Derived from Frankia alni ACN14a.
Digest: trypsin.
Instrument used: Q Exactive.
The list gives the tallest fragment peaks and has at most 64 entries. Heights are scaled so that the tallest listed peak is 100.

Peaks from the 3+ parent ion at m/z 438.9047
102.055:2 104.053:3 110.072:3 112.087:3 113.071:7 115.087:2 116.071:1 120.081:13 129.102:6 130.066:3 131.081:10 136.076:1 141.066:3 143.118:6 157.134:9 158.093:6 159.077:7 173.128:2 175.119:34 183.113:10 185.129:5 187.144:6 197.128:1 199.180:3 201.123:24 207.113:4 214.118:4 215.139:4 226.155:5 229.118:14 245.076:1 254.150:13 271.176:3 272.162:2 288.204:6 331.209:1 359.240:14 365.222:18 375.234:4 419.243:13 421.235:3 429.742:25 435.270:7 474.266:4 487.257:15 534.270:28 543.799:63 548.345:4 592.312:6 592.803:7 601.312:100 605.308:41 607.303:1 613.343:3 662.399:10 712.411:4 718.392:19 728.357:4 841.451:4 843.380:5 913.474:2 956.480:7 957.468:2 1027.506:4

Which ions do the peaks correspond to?
y1 +R = 175.119; y3 +LA = 359.240; y4 +D = 474.266; y6++ +VR = 365.222; y7++ +E = 429.742; y8++ +D = 487.257; y9++ +L = 543.799; y10++ +D = 601.312; b2 +ID = 229.118; y1-NH3 = 158.093; y5-NH3 = 613.343; y6-NH3 = 712.411; y10-H2O++ = 592.312; y10-NH3++ = 592.803; a2 = 201.123; int. LA-CO = 157.134; int. LA = 185.129; int. DE = 245.076; immonium E = 102.055; immonium R-NH3 = 112.087

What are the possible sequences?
{"IDLDEVRDLAR": 0.90, "IDLDEVRDALR": 0.10}
Two adjacent residues could be the other way round.

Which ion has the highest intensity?
m/z 601.312 is assigned as y10++, that is, the last 10 residues (DLDEVRDLAR), charge 2+.

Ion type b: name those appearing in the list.
b2.

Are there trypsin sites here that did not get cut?
The chain stayed uncut after R7, which makes 1.